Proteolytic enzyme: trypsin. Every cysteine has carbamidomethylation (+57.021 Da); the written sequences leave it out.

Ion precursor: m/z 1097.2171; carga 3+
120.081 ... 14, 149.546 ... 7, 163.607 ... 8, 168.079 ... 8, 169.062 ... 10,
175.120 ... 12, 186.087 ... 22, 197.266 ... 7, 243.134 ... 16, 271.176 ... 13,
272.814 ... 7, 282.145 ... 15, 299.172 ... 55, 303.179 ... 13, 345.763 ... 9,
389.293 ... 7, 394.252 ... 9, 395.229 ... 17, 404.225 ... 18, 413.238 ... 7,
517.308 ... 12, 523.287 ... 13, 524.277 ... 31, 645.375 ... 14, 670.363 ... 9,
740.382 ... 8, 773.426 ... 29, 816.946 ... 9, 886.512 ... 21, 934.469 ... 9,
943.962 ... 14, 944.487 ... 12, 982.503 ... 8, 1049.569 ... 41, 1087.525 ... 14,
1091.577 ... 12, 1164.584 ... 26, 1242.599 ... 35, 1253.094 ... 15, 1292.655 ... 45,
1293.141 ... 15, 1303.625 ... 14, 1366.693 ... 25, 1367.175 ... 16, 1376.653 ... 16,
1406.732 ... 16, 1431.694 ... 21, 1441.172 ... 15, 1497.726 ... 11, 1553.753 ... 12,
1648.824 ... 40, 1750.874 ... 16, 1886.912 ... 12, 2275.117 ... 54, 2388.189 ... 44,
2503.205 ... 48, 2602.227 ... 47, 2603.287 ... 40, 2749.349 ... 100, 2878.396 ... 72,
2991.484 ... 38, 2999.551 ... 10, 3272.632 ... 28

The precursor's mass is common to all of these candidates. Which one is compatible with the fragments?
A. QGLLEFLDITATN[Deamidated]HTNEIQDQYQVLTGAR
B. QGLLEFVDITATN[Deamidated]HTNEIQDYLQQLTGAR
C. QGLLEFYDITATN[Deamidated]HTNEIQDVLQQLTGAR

QGLLEFVDITATN[Deamidated]HTNEIQDYLQQLTGAR, labeled B. How many b and y ions does each candidate match? 10 for A, 23 for B and 13 for C.

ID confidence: good
Alternatives: QGLLEFVDITATNHTN[Deamidated]EIQDYLQQLTGAR - speculative
Explained peaks for the leading candidate:
Imm-F	120.081
b_2-H2O+	168.079
b_2-NH3+	169.062
y_1+	175.120
b_2+	186.087
int. LE	243.134
a_3+	271.176
b_3-NH3+	282.145
b_3+	299.172
y_3+	303.179
b_4-H2O+	394.252
b_4-NH3+	395.229
y_4+	404.225
int. GLLE	413.238
y_5+	517.308
b_5-H2O+	523.287
b_5-NH3+	524.277
y_6+	645.375
b_6-H2O+	670.363
y_7+	773.426
y_8+	886.512
y_16++	943.962
y_9+	1049.569
y_19++	1087.525
y_10+	1164.584
y_11+	1292.655
y_23-NH3++	1293.141
y_14+	1648.824
y_16+	1886.912
y_20+	2275.117
y_21+	2388.189
y_22+	2503.205
y_23+	2602.227
y_24+	2749.349
y_25+	2878.396
y_26+	2991.484